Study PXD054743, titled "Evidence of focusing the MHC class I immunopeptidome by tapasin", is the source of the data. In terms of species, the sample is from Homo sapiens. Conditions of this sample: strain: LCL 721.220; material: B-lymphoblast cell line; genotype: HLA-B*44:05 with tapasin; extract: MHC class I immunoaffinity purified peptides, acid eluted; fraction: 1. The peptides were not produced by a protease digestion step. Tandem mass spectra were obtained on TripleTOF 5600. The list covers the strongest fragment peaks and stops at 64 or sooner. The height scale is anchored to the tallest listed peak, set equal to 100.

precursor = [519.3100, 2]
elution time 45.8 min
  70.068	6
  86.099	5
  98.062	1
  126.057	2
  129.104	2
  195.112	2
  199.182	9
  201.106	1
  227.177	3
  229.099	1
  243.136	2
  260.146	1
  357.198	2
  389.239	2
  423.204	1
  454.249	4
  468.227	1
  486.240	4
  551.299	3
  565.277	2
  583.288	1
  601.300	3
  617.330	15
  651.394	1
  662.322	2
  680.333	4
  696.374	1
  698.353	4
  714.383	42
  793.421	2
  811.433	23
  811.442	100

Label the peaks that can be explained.
ion	m/z
y3	389.24
y5	617.33
y6	714.38
y7	811.44
b2	227.18
y2-H2O	243.14
y6-H2O	696.37
y7-H2O	793.42
y8-NH3^2	454.25
a2	199.18
int(PP)	195.11
int(PM-CO)	201.11
int(PM)	229.10
int(PMK)	357.20
int(PPPM)	423.20
int(PMKE)	486.24
int(PPPMK)	551.30
int(PPMKE)	583.29
immonium L/I	86.10

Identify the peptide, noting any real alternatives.
1) LLPPPMKEL - 0.99

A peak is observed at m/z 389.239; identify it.
At m/z 389.239: y3, corresponding to the last 3 residues (KEL), charge 1+.